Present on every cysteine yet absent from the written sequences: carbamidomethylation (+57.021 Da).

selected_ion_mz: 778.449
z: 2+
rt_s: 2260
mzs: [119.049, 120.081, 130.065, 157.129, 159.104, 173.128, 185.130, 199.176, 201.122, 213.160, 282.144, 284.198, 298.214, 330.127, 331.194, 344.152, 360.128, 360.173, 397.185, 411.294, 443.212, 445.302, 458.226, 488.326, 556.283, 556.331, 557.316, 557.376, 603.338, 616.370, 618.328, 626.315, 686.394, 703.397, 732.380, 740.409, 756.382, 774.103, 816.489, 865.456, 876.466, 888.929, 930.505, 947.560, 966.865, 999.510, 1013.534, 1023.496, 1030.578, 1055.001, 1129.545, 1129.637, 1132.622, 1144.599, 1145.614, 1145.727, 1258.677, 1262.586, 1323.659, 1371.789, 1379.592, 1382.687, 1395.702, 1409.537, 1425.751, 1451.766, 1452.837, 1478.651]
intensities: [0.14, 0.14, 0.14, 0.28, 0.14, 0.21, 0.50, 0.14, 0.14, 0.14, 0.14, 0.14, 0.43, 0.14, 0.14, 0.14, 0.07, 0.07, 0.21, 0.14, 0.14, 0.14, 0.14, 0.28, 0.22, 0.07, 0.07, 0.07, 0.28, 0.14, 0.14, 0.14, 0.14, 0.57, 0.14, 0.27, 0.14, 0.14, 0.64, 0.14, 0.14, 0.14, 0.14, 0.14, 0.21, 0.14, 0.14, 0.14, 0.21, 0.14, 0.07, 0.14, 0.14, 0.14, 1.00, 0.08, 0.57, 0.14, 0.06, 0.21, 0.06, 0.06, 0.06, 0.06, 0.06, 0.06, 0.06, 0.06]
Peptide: AILLDDVISNIELK
Est. probability: 0.99
Mods: none | Theoretical neutral mass: 1554.8869 Da | Bonds covered: 7 of 13 | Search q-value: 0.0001
Fragment assignments: y5 = 616.370 | y6 = 703.397 | y7 = 816.489 | y9 = 1030.578 | y10 = 1145.614 | y11 = 1258.677 | y12 = 1371.789 | y12²⁺ = 686.394 | b2 = 185.130 | b3 = 298.214 | b4 = 411.294 | b7 = 740.409 | y9-NH3 = 1013.534 | internal-VI = 213.160

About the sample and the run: Experimental condition: organism: Schwanniomyces etchellsii; strain: CECT 11406; material: yeast cells. Enzymatic digestion was performed using trypsin. Measurements were performed with TripleTOF 6600+ as the instrument.